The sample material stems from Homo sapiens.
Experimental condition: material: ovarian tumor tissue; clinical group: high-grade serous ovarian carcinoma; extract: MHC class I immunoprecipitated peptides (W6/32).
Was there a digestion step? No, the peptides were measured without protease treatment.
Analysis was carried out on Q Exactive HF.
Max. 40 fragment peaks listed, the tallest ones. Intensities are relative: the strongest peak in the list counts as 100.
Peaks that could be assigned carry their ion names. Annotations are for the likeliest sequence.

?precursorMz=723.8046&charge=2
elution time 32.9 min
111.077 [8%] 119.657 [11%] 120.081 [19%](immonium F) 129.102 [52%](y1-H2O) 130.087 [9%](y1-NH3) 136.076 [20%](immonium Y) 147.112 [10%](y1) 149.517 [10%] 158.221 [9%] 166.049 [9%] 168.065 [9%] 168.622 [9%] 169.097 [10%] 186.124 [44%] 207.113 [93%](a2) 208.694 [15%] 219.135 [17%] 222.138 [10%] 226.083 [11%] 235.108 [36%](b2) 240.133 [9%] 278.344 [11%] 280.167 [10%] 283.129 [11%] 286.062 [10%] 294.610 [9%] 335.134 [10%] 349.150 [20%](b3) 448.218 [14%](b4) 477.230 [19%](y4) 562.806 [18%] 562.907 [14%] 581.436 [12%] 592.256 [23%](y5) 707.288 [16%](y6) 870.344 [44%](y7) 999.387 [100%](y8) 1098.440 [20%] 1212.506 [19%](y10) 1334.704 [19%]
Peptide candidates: {"SFNVEYDDSQDK": "99%"}
Modifications: none; Share of listed intensity explained: 60%; Protein match: Carbonic anhydrase 2 (CA2, P00921); Protein's organism: Bos taurus; Precursor neutral mass: 1445.595 Da